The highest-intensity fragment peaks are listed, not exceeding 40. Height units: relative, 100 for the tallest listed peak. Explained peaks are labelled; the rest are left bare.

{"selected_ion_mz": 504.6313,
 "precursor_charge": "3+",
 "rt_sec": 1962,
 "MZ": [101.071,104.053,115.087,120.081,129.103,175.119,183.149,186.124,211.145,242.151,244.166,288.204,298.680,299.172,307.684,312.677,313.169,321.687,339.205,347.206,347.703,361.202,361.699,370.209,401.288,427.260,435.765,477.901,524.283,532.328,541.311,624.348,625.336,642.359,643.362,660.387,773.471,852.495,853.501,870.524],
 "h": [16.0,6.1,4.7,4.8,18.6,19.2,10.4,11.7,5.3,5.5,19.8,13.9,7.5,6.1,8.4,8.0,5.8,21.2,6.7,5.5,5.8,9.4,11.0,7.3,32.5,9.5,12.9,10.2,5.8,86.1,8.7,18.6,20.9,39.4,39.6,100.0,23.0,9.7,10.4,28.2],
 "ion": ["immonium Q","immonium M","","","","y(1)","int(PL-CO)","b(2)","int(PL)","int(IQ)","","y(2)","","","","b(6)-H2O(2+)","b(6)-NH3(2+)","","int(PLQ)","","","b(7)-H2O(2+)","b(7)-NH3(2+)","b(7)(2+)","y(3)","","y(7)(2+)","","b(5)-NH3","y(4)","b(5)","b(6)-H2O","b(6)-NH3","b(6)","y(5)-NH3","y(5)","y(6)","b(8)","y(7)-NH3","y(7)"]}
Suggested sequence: GKIQNTPLQMLLR
Assignment confidence: confident, 98%
PTMs: none; Monoisotopic mass: 1510.8654 Da; Cleavages seen: 9 of 12; Measured neutral mass: 1510.872 Da; Order not shown by the fragments: G1-K2, I3-N5

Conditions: The study covers Nitratidesulfovibrio vulgaris str. Hildenborough and Methanococcus maripaludis S2. Recorded for this sample: treatment: monoculture; material: whole cells; medium: CCMA medium, anaerobic, 37 °C; time: stationary phase. Proteins were proteolysed with trypsin. Spectra were acquired by HCD fragmentation; the instrument was Orbitrap Exploris 480.